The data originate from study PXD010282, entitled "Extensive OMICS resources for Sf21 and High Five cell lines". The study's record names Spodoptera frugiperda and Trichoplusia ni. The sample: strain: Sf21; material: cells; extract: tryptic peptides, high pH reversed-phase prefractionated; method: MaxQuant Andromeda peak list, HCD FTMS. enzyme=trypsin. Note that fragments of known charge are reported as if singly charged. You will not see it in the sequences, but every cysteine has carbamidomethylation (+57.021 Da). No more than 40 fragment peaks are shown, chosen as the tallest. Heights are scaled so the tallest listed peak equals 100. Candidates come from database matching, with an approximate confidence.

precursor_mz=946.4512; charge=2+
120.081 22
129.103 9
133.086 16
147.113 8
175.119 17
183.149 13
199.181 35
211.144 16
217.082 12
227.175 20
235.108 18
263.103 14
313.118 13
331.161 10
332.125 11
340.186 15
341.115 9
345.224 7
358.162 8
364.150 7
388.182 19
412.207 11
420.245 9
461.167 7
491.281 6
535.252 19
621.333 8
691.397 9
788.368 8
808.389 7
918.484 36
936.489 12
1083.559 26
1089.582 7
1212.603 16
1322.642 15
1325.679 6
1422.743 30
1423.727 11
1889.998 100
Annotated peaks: {"147.113": "y1", "420.245": "y4", "491.281": "y5", "691.397": "y7", "263.103": "b2", "129.103": "y1-H2O", "1089.582": "y11-CH4SO", "332.125": "b3-H2O", "461.167": "b4-H2O", "235.108": "a2", "120.081": "imm(F)"}
Call: DFSEFLDM(+15.99)TVSLASSVK
Probability: 90%
Runners-up: none
Modified residues: oxidation on M8
Intensity explained: 19%
Bond coverage: 5 of 16
Neutral mass: 1890.888 Da
Residues whose order the peaks leave open: D1-F2, S3-V10, S11-L12, S14-V16